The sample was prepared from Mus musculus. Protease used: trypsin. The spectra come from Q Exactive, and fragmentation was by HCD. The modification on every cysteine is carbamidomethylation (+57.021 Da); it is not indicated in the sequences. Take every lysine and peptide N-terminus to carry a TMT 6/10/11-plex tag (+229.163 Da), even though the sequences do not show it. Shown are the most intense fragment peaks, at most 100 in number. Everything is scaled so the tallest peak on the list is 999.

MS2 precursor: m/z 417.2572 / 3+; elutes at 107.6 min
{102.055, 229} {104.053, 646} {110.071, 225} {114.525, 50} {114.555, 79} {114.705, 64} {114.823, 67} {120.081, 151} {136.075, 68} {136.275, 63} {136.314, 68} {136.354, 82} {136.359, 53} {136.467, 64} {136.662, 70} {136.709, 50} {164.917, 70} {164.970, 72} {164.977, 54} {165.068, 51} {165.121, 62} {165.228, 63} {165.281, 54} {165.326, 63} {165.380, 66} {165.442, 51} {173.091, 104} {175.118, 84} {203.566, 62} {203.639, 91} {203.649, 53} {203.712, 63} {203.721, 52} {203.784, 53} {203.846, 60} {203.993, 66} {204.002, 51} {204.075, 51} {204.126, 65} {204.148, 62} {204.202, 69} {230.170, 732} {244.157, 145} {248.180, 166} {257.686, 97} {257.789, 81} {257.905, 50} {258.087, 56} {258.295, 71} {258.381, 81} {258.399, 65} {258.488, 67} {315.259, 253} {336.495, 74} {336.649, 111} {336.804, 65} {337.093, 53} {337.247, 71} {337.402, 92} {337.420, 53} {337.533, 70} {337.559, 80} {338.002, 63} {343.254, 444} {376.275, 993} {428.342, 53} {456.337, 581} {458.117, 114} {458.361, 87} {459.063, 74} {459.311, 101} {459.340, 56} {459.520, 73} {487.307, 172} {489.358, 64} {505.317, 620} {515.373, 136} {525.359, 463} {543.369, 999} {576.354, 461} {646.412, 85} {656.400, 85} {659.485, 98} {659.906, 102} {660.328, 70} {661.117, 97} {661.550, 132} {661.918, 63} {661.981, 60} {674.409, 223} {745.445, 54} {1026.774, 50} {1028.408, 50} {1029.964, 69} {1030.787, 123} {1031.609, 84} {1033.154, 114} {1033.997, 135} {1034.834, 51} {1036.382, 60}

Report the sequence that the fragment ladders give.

Precursor m/z 417.2572 at 3+ works out to 1248.750 Da neutral mass.

y series, reading in from the C-terminus, initial value water plus a proton (19.018):
y1 376.275: +357.257 = K(+229.16)
y2 505.317: +129.042 = E
y3 576.354: +71.037 = A
Delta (MH+ - last y): 673.40 = unidentified residues

Reading from the N-terminal end, the b series starts at a proton (1.007):
b1 343.254: +342.247 = L/I with the terminal +229.16
b2 456.337: +113.083 = L/I
b3 543.369: +87.032 = S
b4 674.409: +131.040 = M
b5 745.445: +71.036 = A
Subtract the last b ion from the whole peptide (MH+, less water): 486.30 = possibly E + K(+229.16) (order not shown)

The peptide in the match is ILSMAEK, at 1248.752 Da by calculation. Telling L from I takes more than these masses.

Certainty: confident
Identified fragments:
543.37 b3
376.28 y1
230.17 tag ion
104.05 imm M
505.32 y2
456.34 b2
525.36 b3-H2O
576.35 y3
343.25 b1
315.26 a1
102.06 imm E
674.41 b4
487.31 y2-H2O
244.16 y2-H2O++
515.37 a3
646.41 a4
656.40 b4-H2O
745.45 b5
428.34 a2